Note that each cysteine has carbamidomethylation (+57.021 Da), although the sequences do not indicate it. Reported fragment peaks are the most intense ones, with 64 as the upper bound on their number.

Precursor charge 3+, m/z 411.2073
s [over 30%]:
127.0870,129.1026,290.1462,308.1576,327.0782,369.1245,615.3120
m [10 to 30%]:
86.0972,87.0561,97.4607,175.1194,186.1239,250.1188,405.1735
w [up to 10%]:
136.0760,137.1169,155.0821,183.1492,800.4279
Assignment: GPNYGKPIDDR
Estimated confidence: 99%
Close rivals: none in contention
Modifications: none
Chemical formula: C53H82N16O18
Calculated monoisotopic mass: 1230.5993 Da
Error: +0.6 ppm
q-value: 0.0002
Protein: Sulfatase N-terminal domain-containing protein (CHLRE_04g226050v5, A0A2K3DUM3)
Position in protein: 214-224
Organism: Chlamydomonas reinhardtii
Peak annotations: y1+ 175.1194 | y2+ 290.1462 | y3+ 405.1735 | y5+ 615.3120 | y5++ 308.1576 | y7+ 800.4279 | b2+ 155.0821 | a2+ 127.0870 | internal-GK 186.1239 | immonium L/I 86.0972 | immonium N 87.0561 | immonium Y 136.0760

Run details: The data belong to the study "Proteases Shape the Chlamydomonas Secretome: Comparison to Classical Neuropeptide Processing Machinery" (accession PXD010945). Sample origin: Chlamydomonas reinhardtii. The sample was digested using trypsin. Mass spectrometer: Orbitrap Fusion.